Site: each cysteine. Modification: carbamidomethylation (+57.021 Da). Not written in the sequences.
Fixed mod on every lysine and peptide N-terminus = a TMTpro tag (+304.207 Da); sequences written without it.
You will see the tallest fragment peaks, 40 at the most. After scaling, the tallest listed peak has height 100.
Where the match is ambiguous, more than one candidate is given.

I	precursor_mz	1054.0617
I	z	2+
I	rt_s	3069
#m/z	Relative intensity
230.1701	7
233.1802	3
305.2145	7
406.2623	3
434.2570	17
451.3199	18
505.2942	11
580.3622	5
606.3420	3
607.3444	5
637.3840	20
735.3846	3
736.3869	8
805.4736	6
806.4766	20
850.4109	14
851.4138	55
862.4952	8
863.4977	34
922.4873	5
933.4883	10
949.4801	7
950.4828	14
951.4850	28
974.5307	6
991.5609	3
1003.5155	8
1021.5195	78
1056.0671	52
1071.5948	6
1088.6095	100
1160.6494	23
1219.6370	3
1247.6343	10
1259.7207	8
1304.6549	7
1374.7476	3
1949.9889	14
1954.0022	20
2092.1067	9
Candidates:
- EATEDVAPQGPAGEK, probability 99%
Modifications: only the fixed ones
Theoretical neutral mass: 2106.1090 Da
Share of listed intensity explained: 19%
Cleavages seen: 11 of 14
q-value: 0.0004
Peak identities:
y1 451.3199
y2 580.3622
y3 637.3840
y5 805.4736
y6 862.4952
b1 434.2570
b2 505.2942
b3 606.3420
b4 735.3846
b5 850.4109
b6 949.4801
a1 406.2623
cleaved tag 305.2145

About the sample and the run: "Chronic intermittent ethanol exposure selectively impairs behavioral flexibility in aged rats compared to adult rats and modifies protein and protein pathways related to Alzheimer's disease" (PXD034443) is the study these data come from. Organism(s): Rattus norvegicus. Sample conditions: material: hippocampus; time: young adult (8 weeks old at start); tmt mix: ethanol gavage and water gavage rats; fraction: 9. Digestion of the proteins employed trypsin. Measured on Q Exactive HF.